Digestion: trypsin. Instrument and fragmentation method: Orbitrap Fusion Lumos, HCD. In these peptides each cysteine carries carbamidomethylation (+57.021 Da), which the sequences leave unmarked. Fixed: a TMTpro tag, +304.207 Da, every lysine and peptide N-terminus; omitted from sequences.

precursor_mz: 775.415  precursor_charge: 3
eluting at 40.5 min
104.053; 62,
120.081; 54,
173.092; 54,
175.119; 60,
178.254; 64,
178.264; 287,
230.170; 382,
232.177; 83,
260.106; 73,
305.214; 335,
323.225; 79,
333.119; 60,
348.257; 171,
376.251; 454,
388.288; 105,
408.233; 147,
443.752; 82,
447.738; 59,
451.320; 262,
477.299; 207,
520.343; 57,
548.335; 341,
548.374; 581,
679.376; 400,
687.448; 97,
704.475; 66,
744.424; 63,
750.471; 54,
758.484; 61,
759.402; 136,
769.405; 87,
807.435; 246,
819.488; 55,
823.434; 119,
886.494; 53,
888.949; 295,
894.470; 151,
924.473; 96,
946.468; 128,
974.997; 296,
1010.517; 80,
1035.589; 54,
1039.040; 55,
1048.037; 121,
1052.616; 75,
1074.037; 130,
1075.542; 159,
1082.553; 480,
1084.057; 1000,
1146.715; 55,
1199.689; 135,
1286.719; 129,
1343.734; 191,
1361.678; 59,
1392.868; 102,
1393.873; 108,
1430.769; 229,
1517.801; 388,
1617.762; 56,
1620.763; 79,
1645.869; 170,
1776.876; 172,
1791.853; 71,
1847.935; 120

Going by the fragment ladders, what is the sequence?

The precursor ion at m/z 775.415 carries charge 3+, so its neutral mass is 2323.223 Da.

y series | from C-terminus | start H2O + H+ (19.018):
y1 451.320: +432.302 = K(+304.21)
y2 548.374: +97.054 = P
y3 704.475: +156.101 = R
y 1052.616: +348.141 = unidentified residues
y 1199.689: +147.073 = F
y 1286.719: +87.030 = S
y 1343.734: +57.015 = G
y 1430.769: +87.035 = S
y 1517.801: +87.032 = S
y 1645.869: +128.068 = Q
y 1847.935: +202.066 = a gap that may be A + M, or D + S (this step gives no order)
Beyond the last y ion, up to the whole peptide (MH+): 476.30 = a gap that may be A + T, after taking off the terminal +304.21 (this step gives no order)

Here is the b series, read from the N-terminus and starting from a proton (1.007):
b1 376.251: +375.244 = A with the terminal +304.21
b2 477.299: +101.048 = T
b3 548.335: +71.036 = A
b4 679.376: +131.041 = M
b5 807.435: +128.059 = Q
b6 894.470: +87.035 = S
b 1620.763: +726.293 = unidentified residues
b 1776.876: +156.113 = R
Remainder from the last b ion to MH+ minus water: 529.34 = a gap that may be K(+304.21) + P (this step gives no order)

Reading, N- to C-terminus: ATAMQSSGSF(348.141 Da)RPK (unresolved stretches are given as masses).

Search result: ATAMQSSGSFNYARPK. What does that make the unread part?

- NYA: calculated 348.143, observed 348.141
Whole peptide: calculated 2323.224 Da, measured 2323.223.

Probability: 0.99
Marked peaks: imm M (104.053), imm F (120.081), int TA (173.092), int MQ (260.106), intact tag (305.214), a1 (348.257), b1 (376.251), y1 (451.320), b2 (477.299), a3 (520.343), b3 (548.335), y2 (548.374), b4 (679.376), y3-NH3 (687.448), y3 (704.475), y4-NH3 (758.484), y11^2 (759.402), prec-H2O^3 (769.405), b5 (807.435), y12^2 (823.434), b6 (894.470), y14^2 (924.473), y15^2 (974.997), y6-NH3 (1035.589), y6 (1052.616), y7 (1199.689), y8 (1286.719), y9 (1343.734), y10 (1430.769), y11 (1517.801), b13 (1620.763), y12 (1645.869), b14 (1776.876), y14 (1847.935)